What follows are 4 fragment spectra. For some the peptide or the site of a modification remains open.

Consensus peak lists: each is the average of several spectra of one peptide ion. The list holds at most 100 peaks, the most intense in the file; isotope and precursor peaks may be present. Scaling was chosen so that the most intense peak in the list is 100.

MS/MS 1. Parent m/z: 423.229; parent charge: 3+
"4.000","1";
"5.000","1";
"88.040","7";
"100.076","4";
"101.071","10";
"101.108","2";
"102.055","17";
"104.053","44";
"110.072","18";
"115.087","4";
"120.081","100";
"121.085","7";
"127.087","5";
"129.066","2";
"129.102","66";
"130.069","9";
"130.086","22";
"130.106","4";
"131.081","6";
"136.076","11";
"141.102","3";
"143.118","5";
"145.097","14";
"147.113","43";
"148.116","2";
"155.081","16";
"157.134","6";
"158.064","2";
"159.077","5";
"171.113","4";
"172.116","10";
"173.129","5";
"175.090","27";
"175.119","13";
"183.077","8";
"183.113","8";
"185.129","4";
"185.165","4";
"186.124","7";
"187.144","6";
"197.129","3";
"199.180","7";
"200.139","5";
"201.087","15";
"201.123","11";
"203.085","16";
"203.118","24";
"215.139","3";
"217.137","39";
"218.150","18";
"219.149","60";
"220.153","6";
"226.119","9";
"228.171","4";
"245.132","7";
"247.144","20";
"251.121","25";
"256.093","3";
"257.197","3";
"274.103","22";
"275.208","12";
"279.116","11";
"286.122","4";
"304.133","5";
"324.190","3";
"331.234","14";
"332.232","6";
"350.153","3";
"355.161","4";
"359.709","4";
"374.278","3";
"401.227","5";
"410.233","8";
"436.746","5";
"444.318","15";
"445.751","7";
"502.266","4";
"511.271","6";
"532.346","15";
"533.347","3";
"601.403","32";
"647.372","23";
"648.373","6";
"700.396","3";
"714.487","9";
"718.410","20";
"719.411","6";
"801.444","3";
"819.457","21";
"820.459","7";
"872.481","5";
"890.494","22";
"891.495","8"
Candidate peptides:
* VFMATAN[+0.9840]GTVKK [99%]
Theoretical neutral mass: 1266.6642 Da
Order taken from the database: V1-F2, G8-T9
Assignments: 147.113 -> y1 | 275.208 -> y2 | 374.278 -> y3 | 532.346 -> y5 | 647.372 -> y6 | 324.190 -> y6 2+ | 718.410 -> y7 | 359.709 -> y7 2+ | 819.457 -> y8 | 410.233 -> y8 2+ | 890.494 -> y9 | 445.751 -> y9 2+ | 511.271 -> y10 2+ | 247.144 -> b2 | 129.102 -> y1-H2O | 130.086 -> y1-NH3 | 257.197 -> y2-H2O | 700.396 -> y7-H2O | 801.444 -> y8-H2O | 401.227 -> y8-H2O 2+ | 872.481 -> y9-H2O | 436.746 -> y9-H2O 2+ | 502.266 -> y10-H2O 2+ | 219.149 -> a2 | 131.081 -> int GT-CO | 159.077 -> int GT | 173.129 -> int TV-CO | 175.090 -> int MA-CO | 183.113 -> int TV-H2O | 201.123 -> int TV | 203.085 -> int MA | 228.171 -> int VK | 251.121 -> int FM-CO | 256.093 -> int N[+0.9840]GT-H2O | 274.103 -> int N[+0.9840]GT | 279.116 -> int FM | 286.122 -> int MAT-H2O | 304.133 -> int MAT | 350.153 -> int FMA | 101.108 -> K immonium | 104.053 -> M immonium | 120.081 -> F immonium | 121.085 -> F immonium M+1 | 130.106 -> y1-H2O M+1 | 148.116 -> y1 M+1 | 220.153 -> a2 M+1 | 533.347 -> y5 M+1 | 648.373 -> y6 M+1 | 719.411 -> y7 M+1 | 820.459 -> y8 M+1 | 891.495 -> y9 M+1

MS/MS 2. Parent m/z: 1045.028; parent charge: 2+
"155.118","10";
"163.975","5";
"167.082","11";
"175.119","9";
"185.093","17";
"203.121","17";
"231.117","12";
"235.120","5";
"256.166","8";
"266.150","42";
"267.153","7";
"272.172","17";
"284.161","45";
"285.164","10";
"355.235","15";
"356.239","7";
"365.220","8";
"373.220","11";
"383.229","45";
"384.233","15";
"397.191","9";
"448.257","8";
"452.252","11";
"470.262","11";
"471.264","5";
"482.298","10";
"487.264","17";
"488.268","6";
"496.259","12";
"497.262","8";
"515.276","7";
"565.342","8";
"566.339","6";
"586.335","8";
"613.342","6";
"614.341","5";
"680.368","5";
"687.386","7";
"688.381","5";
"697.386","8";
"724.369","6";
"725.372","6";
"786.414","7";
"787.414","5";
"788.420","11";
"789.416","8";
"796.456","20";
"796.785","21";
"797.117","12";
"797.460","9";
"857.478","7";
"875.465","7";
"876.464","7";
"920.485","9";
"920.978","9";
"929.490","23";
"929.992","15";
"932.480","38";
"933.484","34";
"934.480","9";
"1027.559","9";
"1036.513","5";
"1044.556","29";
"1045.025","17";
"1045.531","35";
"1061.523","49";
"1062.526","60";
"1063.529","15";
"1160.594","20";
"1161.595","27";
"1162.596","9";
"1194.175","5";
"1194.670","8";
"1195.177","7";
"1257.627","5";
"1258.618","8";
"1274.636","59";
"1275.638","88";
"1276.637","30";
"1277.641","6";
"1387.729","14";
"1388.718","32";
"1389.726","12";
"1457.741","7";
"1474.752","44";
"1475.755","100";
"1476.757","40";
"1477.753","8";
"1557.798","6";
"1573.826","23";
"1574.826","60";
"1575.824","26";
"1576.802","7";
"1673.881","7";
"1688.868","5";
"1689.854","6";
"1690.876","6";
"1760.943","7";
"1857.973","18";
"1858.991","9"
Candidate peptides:
* VMPSVVSIN[+0.9840]VEGSTTVN[+0.9840]TPR [99%]
Theoretical neutral mass: 2088.0409 Da
Order taken from the database: V1-M2, P3-V5, S7-N9, E11-G12, S13-T14, T15-N17
Assignments: 175.119 -> y1 | 272.172 -> y2 | 373.220 -> y3 | 688.381 -> y6 | 876.464 -> y8 | 1062.526 -> y10 | 1161.595 -> y11 | 788.420 -> y15 2+ | 231.117 -> b2 | 613.342 -> b6 | 1027.559 -> b10 | 1258.618 -> y12-H2O | 1557.798 -> y15-H2O | 397.191 -> b4-H2O | 496.259 -> b5-H2O | 203.121 -> a2 | 1036.513 -> precursor-NH3 2+ | 1045.025 -> precursor 2+ | 497.262 -> b5-H2O M+1 | 614.341 -> b6 M+1 | 1045.531 -> precursor 2+ M+1 | 1063.529 -> y10 M+1 | 1162.596 -> y11 M+1

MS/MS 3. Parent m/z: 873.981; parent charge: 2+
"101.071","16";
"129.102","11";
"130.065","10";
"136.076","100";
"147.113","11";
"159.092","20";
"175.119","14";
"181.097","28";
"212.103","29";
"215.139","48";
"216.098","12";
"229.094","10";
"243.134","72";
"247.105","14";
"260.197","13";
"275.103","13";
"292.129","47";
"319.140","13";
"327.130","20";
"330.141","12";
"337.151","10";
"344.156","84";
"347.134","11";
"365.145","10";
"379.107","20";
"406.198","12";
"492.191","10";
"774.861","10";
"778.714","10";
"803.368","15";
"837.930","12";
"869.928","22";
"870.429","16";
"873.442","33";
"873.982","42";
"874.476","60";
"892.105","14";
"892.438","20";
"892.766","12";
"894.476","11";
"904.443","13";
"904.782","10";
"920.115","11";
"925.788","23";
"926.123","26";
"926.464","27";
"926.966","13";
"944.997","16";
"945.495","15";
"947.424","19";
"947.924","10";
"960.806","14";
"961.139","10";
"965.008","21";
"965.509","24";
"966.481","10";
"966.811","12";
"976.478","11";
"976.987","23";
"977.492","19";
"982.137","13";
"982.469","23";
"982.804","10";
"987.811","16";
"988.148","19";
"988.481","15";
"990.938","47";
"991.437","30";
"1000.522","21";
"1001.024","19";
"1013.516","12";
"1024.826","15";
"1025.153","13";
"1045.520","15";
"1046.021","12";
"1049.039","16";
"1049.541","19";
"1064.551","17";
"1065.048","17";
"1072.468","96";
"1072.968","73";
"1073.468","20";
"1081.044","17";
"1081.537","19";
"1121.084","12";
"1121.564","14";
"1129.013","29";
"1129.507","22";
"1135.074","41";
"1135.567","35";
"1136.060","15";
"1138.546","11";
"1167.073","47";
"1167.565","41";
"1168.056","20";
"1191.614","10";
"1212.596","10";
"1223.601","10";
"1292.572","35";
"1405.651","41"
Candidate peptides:
* VSQLDWKFNNAAIIK [60%]
* none of these [40%]
Assignments: 147.113 -> y1 | 260.197 -> y2 | 129.102 -> y1-H2O | 873.982 -> precursor 2+ | 101.071 -> Q immonium | 159.092 -> W immonium | 874.476 -> precursor 2+ M+1

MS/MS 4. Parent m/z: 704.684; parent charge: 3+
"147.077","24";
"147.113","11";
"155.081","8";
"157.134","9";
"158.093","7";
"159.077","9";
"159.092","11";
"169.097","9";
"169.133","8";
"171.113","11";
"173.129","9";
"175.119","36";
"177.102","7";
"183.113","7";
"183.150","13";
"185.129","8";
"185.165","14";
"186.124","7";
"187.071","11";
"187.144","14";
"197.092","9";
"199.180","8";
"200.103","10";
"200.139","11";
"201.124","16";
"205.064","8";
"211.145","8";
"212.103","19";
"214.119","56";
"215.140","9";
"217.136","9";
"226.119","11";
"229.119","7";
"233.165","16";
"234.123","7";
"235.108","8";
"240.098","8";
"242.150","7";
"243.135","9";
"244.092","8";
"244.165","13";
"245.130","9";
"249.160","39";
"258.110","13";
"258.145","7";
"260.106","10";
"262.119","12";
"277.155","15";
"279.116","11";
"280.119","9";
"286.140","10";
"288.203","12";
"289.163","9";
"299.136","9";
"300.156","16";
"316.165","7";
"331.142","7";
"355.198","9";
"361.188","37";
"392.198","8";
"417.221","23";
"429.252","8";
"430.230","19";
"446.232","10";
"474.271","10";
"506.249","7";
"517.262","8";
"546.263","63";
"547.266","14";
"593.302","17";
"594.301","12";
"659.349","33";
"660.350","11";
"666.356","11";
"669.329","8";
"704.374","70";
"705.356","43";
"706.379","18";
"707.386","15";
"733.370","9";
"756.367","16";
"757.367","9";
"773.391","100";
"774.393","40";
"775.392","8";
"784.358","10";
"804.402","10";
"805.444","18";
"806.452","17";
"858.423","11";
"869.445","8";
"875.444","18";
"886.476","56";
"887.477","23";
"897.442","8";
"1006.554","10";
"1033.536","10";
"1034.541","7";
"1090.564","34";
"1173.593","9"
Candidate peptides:
* VNFLMQAAM[+15.9949]GFINIEQNR [99%]
Theoretical neutral mass: 2111.0292 Da
Order taken from the database: V1-N2, M5-Q6
Assignments: 175.119 -> y1 | 289.163 -> y2 | 417.221 -> y3 | 546.263 -> y4 | 659.349 -> y5 | 773.391 -> y6 | 886.476 -> y7 | 1033.536 -> y8 | 1090.564 -> y9 | 214.119 -> b2 | 361.188 -> b3 | 474.271 -> b4 | 733.370 -> b6 | 804.402 -> b7 | 875.444 -> b8 | 158.093 -> y1-NH3 | 756.367 -> y6-NH3 | 869.445 -> y7-NH3 | 1173.593 -> y10-CH4SO | 197.092 -> b2-NH3 | 858.423 -> b8-NH3 | 186.124 -> a2 | 200.103 -> int QA | 205.064 -> int M[+15.9949]G | 215.140 -> int IE-CO | 217.136 -> int LM-CO | 234.123 -> int NF-CO | 240.098 -> int EQ-H2O | 243.135 -> int IE | 245.130 -> int LM | 258.110 -> int EQ | 260.106 -> int MQ | 262.119 -> int NF | 331.142 -> int MQA | 392.198 -> int FLM | 506.249 -> int NFLM | 547.266 -> y4 M+1 | 660.350 -> y5 M+1 | 757.367 -> y6-NH3 M+1 | 774.393 -> y6 M+1 | 775.392 -> y6 M+2 | 887.477 -> y7 M+1 | 1034.541 -> y8 M+1

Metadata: The origin of the sample is Escherichia coli. Fragmentation used: HCD.